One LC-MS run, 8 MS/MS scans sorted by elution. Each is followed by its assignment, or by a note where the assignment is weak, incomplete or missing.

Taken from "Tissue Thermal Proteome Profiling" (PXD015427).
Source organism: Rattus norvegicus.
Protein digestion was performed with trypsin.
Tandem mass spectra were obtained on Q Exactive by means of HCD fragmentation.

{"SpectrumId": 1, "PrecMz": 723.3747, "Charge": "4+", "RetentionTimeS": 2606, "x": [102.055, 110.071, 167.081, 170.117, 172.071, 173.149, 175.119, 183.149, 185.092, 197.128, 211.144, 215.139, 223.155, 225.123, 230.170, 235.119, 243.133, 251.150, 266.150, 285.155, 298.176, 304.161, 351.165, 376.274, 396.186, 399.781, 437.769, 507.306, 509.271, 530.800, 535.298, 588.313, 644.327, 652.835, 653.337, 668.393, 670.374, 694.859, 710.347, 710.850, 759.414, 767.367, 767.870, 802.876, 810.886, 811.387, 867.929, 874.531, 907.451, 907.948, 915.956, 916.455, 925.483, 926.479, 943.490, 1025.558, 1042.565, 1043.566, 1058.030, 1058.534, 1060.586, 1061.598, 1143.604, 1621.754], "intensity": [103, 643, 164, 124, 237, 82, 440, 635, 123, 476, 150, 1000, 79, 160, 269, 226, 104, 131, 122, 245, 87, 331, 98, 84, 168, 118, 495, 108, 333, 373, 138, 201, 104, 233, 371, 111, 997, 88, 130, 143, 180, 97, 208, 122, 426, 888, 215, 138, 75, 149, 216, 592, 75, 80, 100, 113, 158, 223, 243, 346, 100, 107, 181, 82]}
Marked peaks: a1 = 102.055, Imm-H = 110.071, int PS-18 = 167.081, int GN = 172.071, y1 = 175.119, int PI-28 = 183.149, int PS = 185.092, int VP = 197.128, int PI = 211.144, a2 = 215.139, int LH-28 = 223.155, b2-18 = 225.123, tag ion = 230.170, int HP = 235.119, b2 = 243.133, int LH = 251.150, int IGN = 285.155, int PIS = 298.176, y2 = 304.161, b4-18 = 396.186, y5^2 = 437.769, b5-18 = 509.271, y8^2 = 588.313, y9-17^2 = 644.327, y9^2 = 652.835, y9^2 iso1 = 653.337, b13-18^2 = 670.374, y10^2 = 710.347, y10^2 iso1 = 710.850, b7-18 = 759.414, y11^2 = 767.367, y12^2 = 810.886, y5 = 874.531, b9-18 = 943.490, b10-18 = 1042.565, b10 = 1060.586, b10 iso1 = 1061.598
Matches:
- EIGNLLHPSVPISNDEDADNK[+229.1629]VER - 90%

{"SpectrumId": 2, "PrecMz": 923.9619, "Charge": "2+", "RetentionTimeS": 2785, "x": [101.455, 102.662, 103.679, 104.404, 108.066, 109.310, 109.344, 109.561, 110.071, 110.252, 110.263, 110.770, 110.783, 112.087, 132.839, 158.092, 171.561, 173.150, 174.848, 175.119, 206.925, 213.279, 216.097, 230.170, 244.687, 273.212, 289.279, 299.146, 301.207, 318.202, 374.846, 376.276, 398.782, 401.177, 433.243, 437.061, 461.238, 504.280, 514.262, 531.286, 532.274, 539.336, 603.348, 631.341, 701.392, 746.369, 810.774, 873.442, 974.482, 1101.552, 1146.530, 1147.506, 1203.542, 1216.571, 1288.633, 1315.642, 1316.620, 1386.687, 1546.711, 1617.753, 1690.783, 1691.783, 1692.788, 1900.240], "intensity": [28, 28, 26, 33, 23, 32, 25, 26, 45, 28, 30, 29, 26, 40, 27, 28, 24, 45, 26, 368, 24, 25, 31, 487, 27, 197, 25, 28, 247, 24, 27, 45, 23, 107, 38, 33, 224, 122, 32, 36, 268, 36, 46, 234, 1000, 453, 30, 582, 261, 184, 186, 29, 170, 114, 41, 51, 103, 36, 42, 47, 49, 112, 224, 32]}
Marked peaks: Imm-R-17 = 112.087, y1-17 = 158.092, y1 = 175.119, tag ion = 230.170, a1 = 273.212, b1 = 301.207, y3-17 = 401.177, a2 = 433.243, b2 = 461.238, a3 = 504.280, b3-18 = 514.262, y4 = 531.286, b3 = 532.274, a4 = 603.348, b4 = 631.341, y6 = 701.392, b5 = 746.369, y8 = 873.442, b7 = 974.482, y10 = 1101.552, b9 = 1146.530, b10 = 1203.542, y11 = 1216.571, a11 = 1288.633, y12 = 1315.642, b11 = 1316.620, y13 = 1386.687, y14 = 1546.711
Matches:
- [+229.1629]-AC[+57.0215]AVDIDGDGILNER - 99%
Termini: one end was not made by the enzyme

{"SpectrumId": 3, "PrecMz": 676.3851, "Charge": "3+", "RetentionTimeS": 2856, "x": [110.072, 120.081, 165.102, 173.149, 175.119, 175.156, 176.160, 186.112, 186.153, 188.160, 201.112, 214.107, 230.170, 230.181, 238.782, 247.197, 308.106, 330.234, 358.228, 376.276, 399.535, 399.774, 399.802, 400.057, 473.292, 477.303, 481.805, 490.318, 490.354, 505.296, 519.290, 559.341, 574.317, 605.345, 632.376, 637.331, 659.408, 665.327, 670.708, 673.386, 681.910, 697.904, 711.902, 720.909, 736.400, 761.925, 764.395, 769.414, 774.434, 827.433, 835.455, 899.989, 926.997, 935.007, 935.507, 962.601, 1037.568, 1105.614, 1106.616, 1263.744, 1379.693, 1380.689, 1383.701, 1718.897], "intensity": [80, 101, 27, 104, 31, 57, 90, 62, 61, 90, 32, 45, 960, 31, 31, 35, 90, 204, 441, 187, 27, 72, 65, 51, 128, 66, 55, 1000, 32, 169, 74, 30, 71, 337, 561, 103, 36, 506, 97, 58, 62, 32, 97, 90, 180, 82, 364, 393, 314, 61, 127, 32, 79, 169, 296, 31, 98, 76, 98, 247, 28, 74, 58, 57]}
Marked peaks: Imm-F = 120.081, tag ion = 230.170, int FC[+57.0215] = 308.106, a1 = 330.234, b1 = 358.228, y1 = 376.276, y2-17 = 473.292, a2 = 477.303, y4^2 = 481.805, y2 = 490.318, b2 = 505.296, y3 = 605.345, y7^2 = 632.376, a3 = 637.331, int PGFK[+229.1629] = 659.408, b3 = 665.327, p-17^3 = 670.708, y8^2 = 681.910, b8^2 = 711.902, a4 = 736.400, y9^2 = 761.925, b4 = 764.395, b9^2 = 769.414, int PGFK[+229.1629]N[+0.9840] = 774.434, y10^2 = 835.455, y4 = 962.601, y7 = 1263.744
Matches:
- [+229.1629]-QFC[+57.0215]VPGFK[+229.1629]N[+0.9840]NK[+229.1629] - 99%

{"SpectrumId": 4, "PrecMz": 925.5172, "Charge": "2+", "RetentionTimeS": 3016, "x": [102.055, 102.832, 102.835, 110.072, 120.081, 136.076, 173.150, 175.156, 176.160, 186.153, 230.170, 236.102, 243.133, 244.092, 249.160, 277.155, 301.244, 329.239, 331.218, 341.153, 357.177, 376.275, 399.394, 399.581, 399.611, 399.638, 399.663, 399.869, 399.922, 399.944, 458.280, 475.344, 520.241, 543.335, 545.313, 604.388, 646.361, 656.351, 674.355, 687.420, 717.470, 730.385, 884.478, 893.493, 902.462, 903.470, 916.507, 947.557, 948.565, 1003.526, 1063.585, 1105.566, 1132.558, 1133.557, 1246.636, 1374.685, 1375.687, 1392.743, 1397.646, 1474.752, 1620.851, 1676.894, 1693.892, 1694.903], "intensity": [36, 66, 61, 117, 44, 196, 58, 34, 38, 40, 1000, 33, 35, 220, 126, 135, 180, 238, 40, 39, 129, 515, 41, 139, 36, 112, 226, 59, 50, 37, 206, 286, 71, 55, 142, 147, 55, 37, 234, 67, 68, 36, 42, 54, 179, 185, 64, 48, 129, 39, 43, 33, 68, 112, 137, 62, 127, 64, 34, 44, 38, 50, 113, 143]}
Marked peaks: Imm-E = 102.055, tag ion = 230.170, a1 = 301.244, b1 = 329.239, y1 = 376.275, b2 = 458.280, y2 = 475.344, b3 = 545.313, y3 = 604.388, a4 = 646.361, b4-18 = 656.351, b4 = 674.355, y4 = 717.470, b6 = 902.462, b6 iso1 = 903.470, p-17^2 = 916.507, y6 = 947.557, y6 iso1 = 948.565, b8 = 1132.558, b8 iso1 = 1133.557, b10 = 1374.685, b10 iso1 = 1375.687
Matches:
- [+229.1629]-VESEIDTELEVK[+229.1629] isolated at M+1 - 99%

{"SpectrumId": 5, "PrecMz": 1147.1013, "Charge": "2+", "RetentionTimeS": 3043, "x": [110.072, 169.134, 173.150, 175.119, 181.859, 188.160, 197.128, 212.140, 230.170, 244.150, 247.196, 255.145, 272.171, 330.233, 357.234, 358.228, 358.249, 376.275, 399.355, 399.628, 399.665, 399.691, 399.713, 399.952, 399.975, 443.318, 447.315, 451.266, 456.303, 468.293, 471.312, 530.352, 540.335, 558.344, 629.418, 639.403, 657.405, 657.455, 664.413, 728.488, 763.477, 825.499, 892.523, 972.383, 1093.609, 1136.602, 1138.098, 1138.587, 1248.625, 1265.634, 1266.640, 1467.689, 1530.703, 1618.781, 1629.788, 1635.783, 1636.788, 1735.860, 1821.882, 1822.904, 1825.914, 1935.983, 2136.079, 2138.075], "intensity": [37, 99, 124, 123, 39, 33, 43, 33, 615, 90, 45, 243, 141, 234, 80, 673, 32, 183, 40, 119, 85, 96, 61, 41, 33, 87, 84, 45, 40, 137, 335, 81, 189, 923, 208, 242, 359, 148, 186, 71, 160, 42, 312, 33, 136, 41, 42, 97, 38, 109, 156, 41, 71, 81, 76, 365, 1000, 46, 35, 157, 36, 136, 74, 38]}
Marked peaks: int VP-28 = 169.134, y1 = 175.119, int VP = 197.128, tag ion = 230.170, y2-17 = 255.145, y2 = 272.171, a1 = 330.233, b1 = 358.228, a2 = 443.318, y4-17 = 451.266, y4 = 468.293, b2 = 471.312, a3 = 530.352, b3-18 = 540.335, b3 = 558.344, a4 = 629.418, b4-18 = 639.403, b4 = 657.405, y6 = 664.413, y7 = 763.477, b6 = 825.499, y8 = 892.523, y10 = 1136.602, b9-18 = 1138.587, y11 = 1265.634, y11 iso1 = 1266.640, y13 = 1467.689, y15 = 1635.783, y15 iso1 = 1636.788, y17 = 1821.882
Matches:
- [+229.1629]-QLSVPASDEEDEVPVPVPR isolated at M+1 - 99%

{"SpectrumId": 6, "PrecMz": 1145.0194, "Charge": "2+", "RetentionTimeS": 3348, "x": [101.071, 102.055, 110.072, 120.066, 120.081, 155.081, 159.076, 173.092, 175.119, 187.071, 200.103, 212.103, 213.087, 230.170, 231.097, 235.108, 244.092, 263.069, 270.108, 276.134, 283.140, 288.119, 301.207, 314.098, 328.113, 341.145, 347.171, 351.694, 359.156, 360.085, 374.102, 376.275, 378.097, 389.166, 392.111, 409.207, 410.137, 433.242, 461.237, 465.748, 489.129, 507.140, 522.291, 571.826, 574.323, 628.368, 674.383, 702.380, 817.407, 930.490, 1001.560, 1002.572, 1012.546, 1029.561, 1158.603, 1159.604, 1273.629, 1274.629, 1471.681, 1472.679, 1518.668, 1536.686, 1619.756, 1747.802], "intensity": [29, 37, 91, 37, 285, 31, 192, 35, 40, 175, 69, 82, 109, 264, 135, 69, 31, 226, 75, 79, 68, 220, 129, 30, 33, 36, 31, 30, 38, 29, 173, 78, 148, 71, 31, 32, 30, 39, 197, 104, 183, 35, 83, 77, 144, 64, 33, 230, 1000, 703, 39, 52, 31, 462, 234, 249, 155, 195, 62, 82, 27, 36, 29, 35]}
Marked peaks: Imm-Q = 101.071, y1-18 = 102.055, y1 = 120.066, Imm-F = 120.081, int AT-18 = 155.081, int TG = 159.076, int AT = 173.092, int GE = 187.071, int QA = 200.103, tag ion = 230.170, y2-18 = 231.097, int QD = 244.092, int DM[+15.9949] = 263.069, int FQ = 276.134, y3-18 = 288.119, b1 = 301.207, int FQA = 347.171, int ATGE = 359.156, int EDM[+15.9949]-18 = 374.102, int DM[+15.9949]D = 378.097, y4-18 = 389.166, int EDM[+15.9949] = 392.111, int M[+15.9949]DF = 410.137, a2 = 433.242, b2 = 461.237, int EDM[+15.9949]D = 507.140, b3 = 574.323, a4 = 674.383, b4 = 702.380, b5 = 817.407, b6 = 930.490, a7 = 1001.560, a7 iso1 = 1002.572, b7 = 1029.561, b8 = 1158.603, b8 iso1 = 1159.604, b9 = 1273.629, b9 iso1 = 1274.629, b11-17 = 1518.668
Matches:
- [+229.1629]-AC[+57.0215]LQDLVEDM[+15.9949]DFQATGET isolated at M+1 - 99%

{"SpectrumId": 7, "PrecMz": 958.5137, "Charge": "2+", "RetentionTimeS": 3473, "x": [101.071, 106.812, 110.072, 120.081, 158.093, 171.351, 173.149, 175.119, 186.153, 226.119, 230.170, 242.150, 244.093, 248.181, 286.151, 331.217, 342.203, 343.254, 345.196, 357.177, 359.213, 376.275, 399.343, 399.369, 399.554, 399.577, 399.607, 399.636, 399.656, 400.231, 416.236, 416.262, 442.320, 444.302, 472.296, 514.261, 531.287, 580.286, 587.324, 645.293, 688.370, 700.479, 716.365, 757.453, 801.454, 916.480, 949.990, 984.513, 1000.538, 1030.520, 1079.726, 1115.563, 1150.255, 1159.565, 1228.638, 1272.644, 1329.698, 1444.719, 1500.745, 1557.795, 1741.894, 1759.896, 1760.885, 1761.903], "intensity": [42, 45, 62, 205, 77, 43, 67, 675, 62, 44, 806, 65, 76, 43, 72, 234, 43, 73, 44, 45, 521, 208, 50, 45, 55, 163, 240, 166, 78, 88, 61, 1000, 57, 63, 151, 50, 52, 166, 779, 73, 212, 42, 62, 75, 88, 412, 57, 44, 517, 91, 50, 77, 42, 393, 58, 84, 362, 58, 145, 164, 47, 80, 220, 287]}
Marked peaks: Imm-Q = 101.071, y1-17 = 158.093, y1 = 175.119, tag ion = 230.170, int LQ = 242.150, int NE = 244.093, y2-17 = 286.151, a1 = 331.217, int IID = 342.203, int NEI = 357.177, b1 = 359.213, y3 = 416.262, a2 = 444.302, b2 = 472.296, y4-17 = 514.261, y4 = 531.287, b3 = 587.324, b4 = 688.370, y6 = 757.453, b5 = 801.454, b6 = 916.480, p-17^2 = 949.990, y8 = 1000.538, b7 = 1030.520, y9 = 1115.563, b8 = 1159.565, y10 = 1228.638, b9 = 1272.644, y11 = 1329.698, y12 = 1444.719, b11 = 1500.745, y13 = 1557.795, b13 = 1741.894
Matches:
- [+229.1629]-ELDTLN[+0.9840]NEIIDLQR - 99%

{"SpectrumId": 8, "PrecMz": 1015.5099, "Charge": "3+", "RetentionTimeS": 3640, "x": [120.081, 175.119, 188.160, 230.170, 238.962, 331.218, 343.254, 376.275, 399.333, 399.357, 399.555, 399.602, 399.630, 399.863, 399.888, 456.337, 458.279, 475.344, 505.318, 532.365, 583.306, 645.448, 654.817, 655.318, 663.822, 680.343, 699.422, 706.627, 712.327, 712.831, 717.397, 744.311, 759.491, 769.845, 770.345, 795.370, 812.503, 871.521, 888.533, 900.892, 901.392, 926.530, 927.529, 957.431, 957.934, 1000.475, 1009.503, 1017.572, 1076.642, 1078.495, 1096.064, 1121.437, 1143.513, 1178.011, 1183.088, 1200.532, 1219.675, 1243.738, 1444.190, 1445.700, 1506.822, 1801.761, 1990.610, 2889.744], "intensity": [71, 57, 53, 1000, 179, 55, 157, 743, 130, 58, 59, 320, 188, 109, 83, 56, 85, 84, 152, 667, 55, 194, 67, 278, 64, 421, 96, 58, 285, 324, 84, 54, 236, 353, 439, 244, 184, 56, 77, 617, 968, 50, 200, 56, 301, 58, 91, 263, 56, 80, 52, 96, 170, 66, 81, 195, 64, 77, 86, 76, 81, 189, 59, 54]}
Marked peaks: Imm-F = 120.081, tag ion = 230.170, b1 = 331.218, y1 = 376.275, y2 = 475.344, y3 = 532.365, y4 = 645.448, b9^2 = 654.817, b9^2 iso1 = 655.318, b4 = 680.343, b10^2 = 712.327, b10^2 iso1 = 712.831, y5 = 759.491, b11^2 = 769.845, b11^2 iso1 = 770.345, b5 = 795.370, y6 = 888.533, b13^2 = 900.892, b13^2 iso1 = 901.392, b14^2 = 957.431, b14^2 iso1 = 957.934, p-17^3 = 1009.503, y7 = 1017.572, b16^2 = 1078.495, y9 = 1243.738
Matches:
- [+229.1629]-TSFDDRLEDDDFDLIEENLGVK[+229.1629] isolated at M+1 - 45%